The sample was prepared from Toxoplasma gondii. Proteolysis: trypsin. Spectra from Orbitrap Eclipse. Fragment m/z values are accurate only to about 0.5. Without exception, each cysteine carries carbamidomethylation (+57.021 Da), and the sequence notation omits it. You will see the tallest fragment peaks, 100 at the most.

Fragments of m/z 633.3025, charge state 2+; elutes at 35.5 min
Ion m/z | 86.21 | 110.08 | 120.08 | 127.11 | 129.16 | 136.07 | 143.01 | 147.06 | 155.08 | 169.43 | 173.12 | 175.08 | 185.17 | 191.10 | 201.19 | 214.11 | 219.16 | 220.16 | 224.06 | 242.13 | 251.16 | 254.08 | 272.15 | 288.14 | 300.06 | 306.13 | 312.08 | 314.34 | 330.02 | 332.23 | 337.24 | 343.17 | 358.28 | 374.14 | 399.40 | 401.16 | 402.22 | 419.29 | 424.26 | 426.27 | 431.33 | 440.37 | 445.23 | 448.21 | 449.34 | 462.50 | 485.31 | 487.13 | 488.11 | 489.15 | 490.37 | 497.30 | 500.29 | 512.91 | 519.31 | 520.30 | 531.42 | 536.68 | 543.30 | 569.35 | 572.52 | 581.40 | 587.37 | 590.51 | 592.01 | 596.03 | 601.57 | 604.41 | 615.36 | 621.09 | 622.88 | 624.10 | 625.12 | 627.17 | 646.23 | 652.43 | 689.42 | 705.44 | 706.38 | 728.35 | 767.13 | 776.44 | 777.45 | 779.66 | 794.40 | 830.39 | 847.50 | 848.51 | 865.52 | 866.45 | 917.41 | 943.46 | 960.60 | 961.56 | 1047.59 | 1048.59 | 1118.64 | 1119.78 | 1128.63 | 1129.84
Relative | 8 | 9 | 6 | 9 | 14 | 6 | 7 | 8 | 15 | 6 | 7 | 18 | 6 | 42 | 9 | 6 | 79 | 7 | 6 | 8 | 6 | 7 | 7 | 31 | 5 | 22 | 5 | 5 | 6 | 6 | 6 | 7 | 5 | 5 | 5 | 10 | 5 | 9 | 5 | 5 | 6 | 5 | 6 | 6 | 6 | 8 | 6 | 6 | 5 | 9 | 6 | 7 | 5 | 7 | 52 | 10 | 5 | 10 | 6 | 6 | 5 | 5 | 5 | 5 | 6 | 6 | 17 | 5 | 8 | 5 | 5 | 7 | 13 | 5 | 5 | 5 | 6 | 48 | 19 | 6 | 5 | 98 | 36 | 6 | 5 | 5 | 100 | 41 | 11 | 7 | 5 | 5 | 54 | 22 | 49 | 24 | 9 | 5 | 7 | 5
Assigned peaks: 175.08 -> y1, 448.21 -> y3, 519.31 -> y4, 705.44 -> y6, 776.44 -> y7, 847.50 -> y8, 960.60 -> y9, 1047.59 -> y10, 1118.64 -> y11, 219.16 -> b2, 306.13 -> b3, 419.29 -> b4, 431.33 -> y3-NH3, 201.19 -> b2-H2O, 401.16 -> b4-H2O, 543.30 -> b6-H2O, 120.08 -> a1, 191.10 -> a2, 604.41 -> a7, 288.14 -> b3-H2O or y2, 625.12 -> p-NH3++, 86.21 -> imm L/I, 520.30 -> y4 isotope, 706.38 -> y6 isotope, 777.45 -> y7 isotope, 848.51 -> y8 isotope, 961.56 -> y9 isotope, 1048.59 -> y10 isotope, 1119.78 -> y11 isotope
Possible sequences:
* M[+15.9949]ASLAAADACIR - high
Calculated monoisotopic mass: 1264.5904 Da; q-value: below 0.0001; Source protein: RNA recognition motif-containing protein (TGME49_268200, A0A125YJ75); Species: Toxoplasma gondii; Order taken from the database: A7-D8, C10-I11